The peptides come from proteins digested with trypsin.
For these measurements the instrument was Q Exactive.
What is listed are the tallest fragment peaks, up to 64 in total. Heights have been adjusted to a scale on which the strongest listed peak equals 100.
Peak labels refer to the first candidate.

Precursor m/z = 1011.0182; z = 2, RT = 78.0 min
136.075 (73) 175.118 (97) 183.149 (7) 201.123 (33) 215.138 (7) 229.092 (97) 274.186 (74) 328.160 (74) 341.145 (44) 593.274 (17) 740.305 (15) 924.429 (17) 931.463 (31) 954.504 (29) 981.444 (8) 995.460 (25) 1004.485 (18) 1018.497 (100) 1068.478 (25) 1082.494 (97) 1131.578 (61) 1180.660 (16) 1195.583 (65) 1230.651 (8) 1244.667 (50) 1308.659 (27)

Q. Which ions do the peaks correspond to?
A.
| m/z | ion |
|---|---|
| 175.12 | y1 +R |
| 274.19 | y2 +V |
| 593.27 | y5 +GM[+15.9949]D |
| 740.31 | y6 +M[+15.9949] |
| 924.43 | y8 +AL |
| 995.46 | y9 +A |
| 1082.49 | y10 +S |
| 1195.58 | y11 +I |
| 1308.66 | y12 +L |
| 229.09 | b2 +NN |
| 328.16 | b3 +V |
| 931.46 | y9-CH4SO |
| 1018.50 | y10-CH4SO |
| 1131.58 | y11-CH4SO |
| 1244.67 | y12-CH4SO |
| 201.12 | internal SL |

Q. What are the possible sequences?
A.
1. NNVANSLLISAALM[+15.9949]GM[+15.9949]DVR: secure, 99%

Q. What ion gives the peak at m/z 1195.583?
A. For m/z 1195.583, the assignment is y11: the last 11 residues (ISAALMGMDVR), charge 1+.

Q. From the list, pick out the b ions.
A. b2 and b3.

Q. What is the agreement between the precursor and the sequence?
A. Calculation gives m/z 1011.0113, hence an error of +6.8 ppm.